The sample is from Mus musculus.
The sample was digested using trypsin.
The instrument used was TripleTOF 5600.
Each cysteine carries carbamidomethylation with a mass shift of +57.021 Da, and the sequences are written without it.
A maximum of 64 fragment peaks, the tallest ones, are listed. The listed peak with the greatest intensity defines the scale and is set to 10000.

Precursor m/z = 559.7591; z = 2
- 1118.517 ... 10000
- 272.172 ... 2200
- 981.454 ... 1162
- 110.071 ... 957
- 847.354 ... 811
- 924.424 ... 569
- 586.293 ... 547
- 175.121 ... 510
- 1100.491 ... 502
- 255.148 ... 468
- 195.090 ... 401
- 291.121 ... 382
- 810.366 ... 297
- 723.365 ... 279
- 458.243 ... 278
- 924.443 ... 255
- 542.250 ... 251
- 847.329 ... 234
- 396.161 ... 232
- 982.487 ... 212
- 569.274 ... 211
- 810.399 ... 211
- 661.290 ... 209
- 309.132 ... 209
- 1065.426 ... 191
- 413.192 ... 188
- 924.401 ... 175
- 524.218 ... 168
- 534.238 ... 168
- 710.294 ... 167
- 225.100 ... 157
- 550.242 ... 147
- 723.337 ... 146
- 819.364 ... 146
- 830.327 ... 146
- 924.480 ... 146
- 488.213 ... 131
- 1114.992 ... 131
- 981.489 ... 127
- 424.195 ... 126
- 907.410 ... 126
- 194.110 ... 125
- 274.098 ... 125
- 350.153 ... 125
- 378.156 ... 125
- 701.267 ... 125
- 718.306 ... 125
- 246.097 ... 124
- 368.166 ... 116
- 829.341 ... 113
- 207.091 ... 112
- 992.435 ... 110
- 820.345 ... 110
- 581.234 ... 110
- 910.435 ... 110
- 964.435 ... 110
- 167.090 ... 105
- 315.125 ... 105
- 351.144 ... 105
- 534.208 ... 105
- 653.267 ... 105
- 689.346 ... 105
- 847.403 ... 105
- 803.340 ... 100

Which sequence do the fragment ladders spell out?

A neutral mass of 1117.504 Da follows from the precursor at m/z 559.7591 with charge 2+.

y series | from C-terminus | start H2O + H+ (19.018):
y1 175.121: +156.103 = R
y2 272.172: +97.051 = P
y? 458.243: +186.071 = a mass that would fit W, or A + D, or E + G
y? 586.293: +128.050 = Q
y? 723.365: +137.072 = H
y? 810.399: +87.034 = S
y? 924.424: +114.025 = N
y? 981.454: +57.030 = G
Delta (MH+ - last y): 137.06 = H

b ladder from the N-terminus, baseline proton = 1.007:
b2 195.090: +194.083 = a mass that would fit G + H
b3 309.132: +114.042 = N
b4 396.161: +87.029 = S
b6 661.290: +265.129 = a mass that would fit H + Q
b7 718.306: +57.016 = G
b8 847.354: +129.048 = E
Whole peptide (MH+, less water) minus the last b ion: 253.15 = a mass that would fit P + R

Assigned peptide HGNSHQGEPR, theoretical mass 1117.501 Da.

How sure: 99%
Fragment ions:
175.121	y1
272.172	y2
458.243	y4
586.293	y5
723.365	y6
810.399	y7
924.424	y8
981.454	y9
195.090	b2
309.132	b3
396.161	b4
661.290	b6
718.306	b7
847.354	b8
255.148	y2-NH3
569.274	y5-NH3
907.410	y8-NH3
964.435	y9-NH3
291.121	b3-H2O
378.156	b4-H2O
701.267	b7-NH3
351.144	b7-NH3++
829.341	b8-H2O
830.327	b8-NH3
167.090	a2
1118.517	precursor
207.091	internal SH-H2O
225.100	internal SH
110.071	imm(H)